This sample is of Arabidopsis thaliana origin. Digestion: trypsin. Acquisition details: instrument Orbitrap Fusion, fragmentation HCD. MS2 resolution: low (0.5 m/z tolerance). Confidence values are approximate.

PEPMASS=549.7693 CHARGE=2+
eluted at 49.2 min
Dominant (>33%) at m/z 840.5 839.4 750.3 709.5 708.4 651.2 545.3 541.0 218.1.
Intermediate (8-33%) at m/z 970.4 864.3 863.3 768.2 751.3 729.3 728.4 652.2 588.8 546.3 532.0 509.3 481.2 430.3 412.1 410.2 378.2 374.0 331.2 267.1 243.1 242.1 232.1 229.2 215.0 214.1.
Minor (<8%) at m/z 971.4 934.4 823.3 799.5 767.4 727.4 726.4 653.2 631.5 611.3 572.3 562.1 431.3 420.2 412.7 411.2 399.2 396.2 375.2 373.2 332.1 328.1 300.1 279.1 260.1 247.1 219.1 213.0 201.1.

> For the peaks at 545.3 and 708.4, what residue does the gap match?
Between the peaks lies a gap of 163.1, matching tyrosine (Y), for which the residue mass is 163.1.

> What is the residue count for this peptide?
Residue count: 9.

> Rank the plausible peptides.
QMMYDVIAK - very high, 99%

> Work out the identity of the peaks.
ion	m/z
y2-17	201.1
y2	218.1
a2	232.1
b2-18	242.1
b2	260.1
y3	331.2
b3-18	373.2
b3-17	374.0
b3-17 iso1	375.2
y7^2	420.2
y4	430.3
y4 iso1	431.3
p-18^2	541.0
y5	545.3
y5 iso1	546.3
b5-18	651.2
y6	708.4
b6-18	750.3
b6	768.2
y7	839.4
y7 iso1	840.5
b7-18	863.3
b8-18	934.4
y8	970.4
y8 iso1	971.4

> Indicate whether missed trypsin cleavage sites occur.
No site was missed.

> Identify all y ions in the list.
y2, y3, y4, y5, y6, y7 and y8.